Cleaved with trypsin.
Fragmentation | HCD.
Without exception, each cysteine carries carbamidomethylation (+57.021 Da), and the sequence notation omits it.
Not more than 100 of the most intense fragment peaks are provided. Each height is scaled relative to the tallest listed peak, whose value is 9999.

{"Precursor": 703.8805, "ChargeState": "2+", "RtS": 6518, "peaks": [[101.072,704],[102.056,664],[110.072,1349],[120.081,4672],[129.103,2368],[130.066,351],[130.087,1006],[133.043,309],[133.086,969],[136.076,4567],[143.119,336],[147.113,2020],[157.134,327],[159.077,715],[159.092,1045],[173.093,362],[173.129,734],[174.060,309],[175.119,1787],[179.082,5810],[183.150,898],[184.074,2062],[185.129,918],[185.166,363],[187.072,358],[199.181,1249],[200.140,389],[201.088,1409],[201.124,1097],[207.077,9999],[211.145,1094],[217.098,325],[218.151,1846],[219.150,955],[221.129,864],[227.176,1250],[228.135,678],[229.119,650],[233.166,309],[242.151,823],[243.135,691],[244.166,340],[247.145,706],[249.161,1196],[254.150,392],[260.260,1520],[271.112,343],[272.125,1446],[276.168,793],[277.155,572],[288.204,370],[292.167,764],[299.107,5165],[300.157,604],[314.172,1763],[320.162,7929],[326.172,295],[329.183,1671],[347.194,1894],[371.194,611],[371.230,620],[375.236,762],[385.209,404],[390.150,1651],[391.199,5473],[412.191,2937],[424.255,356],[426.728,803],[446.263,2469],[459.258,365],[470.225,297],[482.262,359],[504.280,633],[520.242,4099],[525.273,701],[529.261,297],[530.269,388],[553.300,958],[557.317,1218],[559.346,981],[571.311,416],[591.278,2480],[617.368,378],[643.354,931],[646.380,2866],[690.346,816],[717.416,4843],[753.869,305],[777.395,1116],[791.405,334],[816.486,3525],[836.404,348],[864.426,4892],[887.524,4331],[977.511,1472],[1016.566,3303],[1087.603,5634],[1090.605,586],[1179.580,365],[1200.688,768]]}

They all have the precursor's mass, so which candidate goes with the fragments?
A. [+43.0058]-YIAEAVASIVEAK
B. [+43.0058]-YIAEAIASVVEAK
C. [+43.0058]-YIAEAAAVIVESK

Selected: A, [+43.0058]-YIAEAVASIVEAK.

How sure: very high
Ion assignments: {"102.06": "imm E", "129.10": "y1-H2O", "130.09": "y1-NH3", "136.08": "imm Y", "147.11": "y1", "157.13": "internal-IA-CO", "159.08": "internal-AS", "173.09": "internal-AE-CO", "179.08": "a1", "185.13": "internal-IA", "200.14": "y2-H2O", "201.09": "internal-AE", "201.12": "y2-NH3", "207.08": "b1", "218.15": "y2", "229.12": "internal-VE", "242.15": "internal-AVA", "272.13": "internal-AEA", "292.17": "a2", "300.16": "internal-EAV", "314.17": "internal-IAE", "320.16": "b2", "329.18": "y3-H2O", "347.19": "y3", "371.19": "internal-AEAV", "371.23": "internal-VASI", "385.21": "internal-IAEA", "391.20": "b3", "446.26": "y4", "520.24": "b4", "559.35": "y5", "591.28": "b5", "646.38": "y6", "690.35": "b6", "717.42": "y7", "816.49": "y8", "887.52": "y9", "1016.57": "y10", "1087.60": "y11", "1200.69": "y12"}